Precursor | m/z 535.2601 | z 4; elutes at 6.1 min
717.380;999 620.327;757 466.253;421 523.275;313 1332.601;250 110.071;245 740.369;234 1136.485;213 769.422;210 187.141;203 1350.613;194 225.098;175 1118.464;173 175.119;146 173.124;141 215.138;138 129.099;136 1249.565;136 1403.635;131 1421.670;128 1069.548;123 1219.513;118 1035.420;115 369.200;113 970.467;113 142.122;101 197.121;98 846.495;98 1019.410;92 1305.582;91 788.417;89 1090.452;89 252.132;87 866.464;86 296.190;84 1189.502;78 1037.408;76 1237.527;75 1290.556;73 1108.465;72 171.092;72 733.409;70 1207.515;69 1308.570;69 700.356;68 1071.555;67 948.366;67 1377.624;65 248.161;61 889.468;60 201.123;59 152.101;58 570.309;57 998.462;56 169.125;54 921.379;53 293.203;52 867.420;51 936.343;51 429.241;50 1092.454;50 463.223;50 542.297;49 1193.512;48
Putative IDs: {"LTVASHEEMHNTAPPGPGHR": "99%"}
Elemental formula: C90H140N30O29S | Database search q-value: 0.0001 | Observed mass: 2137.011 Da | Order taken from the database: L1-T2, V3-E8, H10-N11, G18-H19
Identified fragments: 175.119 -> y1 +R | 369.200 -> y3 +GH | 466.253 -> y4 +P | 523.275 -> y5 +G | 620.327 -> y6 +P | 717.380 -> y7 +P | 788.417 -> y8 +A | 889.468 -> y9 +T | 215.138 -> b2 +LT | 867.420 -> b8 | 998.462 -> b9 +M | 1249.565 -> b11 +HN | 1350.613 -> b12 +T | 700.356 -> y7-NH3 | 1332.601 -> b12-H2O | 1403.635 -> b13-H2O | 970.467 -> a9 | 201.123 -> internal TV | 225.098 -> internal SH | 252.132 -> internal PPG | 110.071 -> imm. H

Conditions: For digestion, trypsin was used.